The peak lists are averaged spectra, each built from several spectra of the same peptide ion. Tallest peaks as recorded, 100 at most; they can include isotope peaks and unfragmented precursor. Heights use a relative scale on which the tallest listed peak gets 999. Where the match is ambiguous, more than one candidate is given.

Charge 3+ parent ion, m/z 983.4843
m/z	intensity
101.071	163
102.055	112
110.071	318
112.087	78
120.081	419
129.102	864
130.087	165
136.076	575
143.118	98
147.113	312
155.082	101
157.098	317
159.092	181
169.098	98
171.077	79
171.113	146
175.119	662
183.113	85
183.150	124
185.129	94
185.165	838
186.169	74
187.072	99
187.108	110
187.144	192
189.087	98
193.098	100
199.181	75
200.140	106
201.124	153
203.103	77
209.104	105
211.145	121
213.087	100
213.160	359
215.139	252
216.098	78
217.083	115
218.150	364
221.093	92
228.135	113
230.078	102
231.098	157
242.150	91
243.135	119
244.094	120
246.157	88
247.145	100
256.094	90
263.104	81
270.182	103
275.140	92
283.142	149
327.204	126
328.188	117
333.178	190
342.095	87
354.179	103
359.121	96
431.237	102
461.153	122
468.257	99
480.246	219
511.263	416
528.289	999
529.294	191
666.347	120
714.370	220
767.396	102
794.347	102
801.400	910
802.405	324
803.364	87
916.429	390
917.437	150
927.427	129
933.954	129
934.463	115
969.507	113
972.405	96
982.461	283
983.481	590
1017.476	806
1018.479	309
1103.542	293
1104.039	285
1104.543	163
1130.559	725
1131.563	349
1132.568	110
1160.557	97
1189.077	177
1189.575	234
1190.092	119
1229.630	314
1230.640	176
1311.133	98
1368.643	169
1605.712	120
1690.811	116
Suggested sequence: LVDNEGHPLEGATEGSLVITDSWPGQAR (90%)
PTMs: none; Cleavages seen: 12 of 27; Stretches of unproven order: L1-V2, N4-L17, G25-Q26
Explained peaks:
y1 175.119
y2 246.157
y4 431.237
y5 528.289
y6 714.370
y7 801.400
y8 916.429
y9 1017.476
y10 1130.559
y11 1229.630
y25²⁺ 1311.133
y26²⁺ 1368.643
b2 213.160
b3 328.188
y5-NH3 511.263
a2 185.165
parent³⁺ 983.481
int PG 155.082
int SL-H2O 183.113
int PL-CO 183.150
int EG 187.072
int IT-CO 187.144
int TD-CO 189.087
int SL 201.124
int TE-CO 203.103
int PL 211.145
int TE-H2O 213.087
int IT 215.139
int NE-CO 216.098
int TD 217.083
int DN 230.078
int TE 231.098
int LE 243.135
int NE 244.094
int PGQ 283.142
int PGQA 354.179
int DNE 359.121
imm. Q 101.071
imm. E 102.055
imm. H 110.071
imm. R-NH3 112.087
imm. W 159.092
a2 iso1 186.169
y5 iso1 529.294
y7 iso1 802.405
y8 iso1 917.437
y9 iso1 1018.479
y10 iso1 1131.563
y10 iso2 1132.568
y11 iso1 1230.640

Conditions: Sample organism: Escherichia coli. How were the ions fragmented? By HCD.